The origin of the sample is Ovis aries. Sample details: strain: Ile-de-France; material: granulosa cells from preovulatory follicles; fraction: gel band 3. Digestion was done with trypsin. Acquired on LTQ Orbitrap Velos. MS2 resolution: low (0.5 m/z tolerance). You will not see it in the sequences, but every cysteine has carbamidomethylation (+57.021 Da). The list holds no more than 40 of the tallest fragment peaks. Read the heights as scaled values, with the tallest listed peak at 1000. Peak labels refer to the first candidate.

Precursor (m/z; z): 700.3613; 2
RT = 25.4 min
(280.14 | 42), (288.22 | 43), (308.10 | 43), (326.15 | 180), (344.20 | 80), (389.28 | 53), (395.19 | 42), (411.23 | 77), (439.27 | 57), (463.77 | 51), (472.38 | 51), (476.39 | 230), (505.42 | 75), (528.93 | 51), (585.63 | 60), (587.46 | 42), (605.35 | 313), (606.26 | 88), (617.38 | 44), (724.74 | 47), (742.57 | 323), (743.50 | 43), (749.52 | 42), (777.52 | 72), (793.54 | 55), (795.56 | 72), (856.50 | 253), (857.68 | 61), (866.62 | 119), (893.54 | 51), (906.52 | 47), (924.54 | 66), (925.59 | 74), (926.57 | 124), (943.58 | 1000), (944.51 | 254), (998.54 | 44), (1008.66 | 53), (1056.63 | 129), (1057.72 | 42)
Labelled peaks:
288.22	y2
326.15	b3-H2O
344.20	b3
389.28	y3
439.27	b4-H2O
472.38	y8++
476.39	y4
528.93	y9++
587.46	y5-H2O
605.35	y5
606.26	y5 13C
742.57	y6
743.50	y6 13C
777.52	b7-H2O
795.56	b7
856.50	y7
857.68	y7 13C
906.52	b8-H2O
924.54	b8
925.59	y8-H2O
926.57	y8-NH3
943.58	y8
944.51	y8 13C
1056.63	y9
1057.72	y9 13C
Sequences that fit:
1. ETLISNHESTIR [99%]
Modifications: none
Precursor error: -1.6 ppm
Intensity explained: 82%
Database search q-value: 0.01
Precursor neutral mass: 1398.708 Da
Order not fixed by the main ion series: E1-L3, I11-R12